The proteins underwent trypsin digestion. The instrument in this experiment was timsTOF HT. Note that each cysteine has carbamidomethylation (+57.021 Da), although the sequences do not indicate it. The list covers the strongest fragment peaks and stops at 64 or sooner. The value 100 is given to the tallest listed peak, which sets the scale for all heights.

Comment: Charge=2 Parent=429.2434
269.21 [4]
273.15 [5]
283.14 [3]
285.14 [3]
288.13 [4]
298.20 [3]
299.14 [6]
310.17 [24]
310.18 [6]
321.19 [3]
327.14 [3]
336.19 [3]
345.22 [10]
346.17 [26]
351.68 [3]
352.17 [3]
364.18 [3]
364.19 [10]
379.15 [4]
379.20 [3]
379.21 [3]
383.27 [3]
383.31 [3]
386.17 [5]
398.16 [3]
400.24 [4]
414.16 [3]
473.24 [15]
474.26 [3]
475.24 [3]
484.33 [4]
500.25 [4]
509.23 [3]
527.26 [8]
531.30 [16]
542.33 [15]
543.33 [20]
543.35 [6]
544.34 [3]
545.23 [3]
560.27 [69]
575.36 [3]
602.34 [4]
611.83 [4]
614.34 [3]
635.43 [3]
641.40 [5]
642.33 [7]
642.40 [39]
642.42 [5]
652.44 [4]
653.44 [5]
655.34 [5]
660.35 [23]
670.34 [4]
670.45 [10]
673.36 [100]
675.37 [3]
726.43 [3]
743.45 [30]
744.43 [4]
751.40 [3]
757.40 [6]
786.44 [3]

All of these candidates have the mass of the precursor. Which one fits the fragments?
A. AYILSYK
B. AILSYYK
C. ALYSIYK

B - AILSYYK. Matched ions (b and y): 2 for A, 5 for B and 3 for C.

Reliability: very likely
Assignments:
673.36  y5+
560.27  y4+
310.17  y2+
473.24  y3+
364.19  internal LSY
655.34  y5-H2O+
786.44  y6+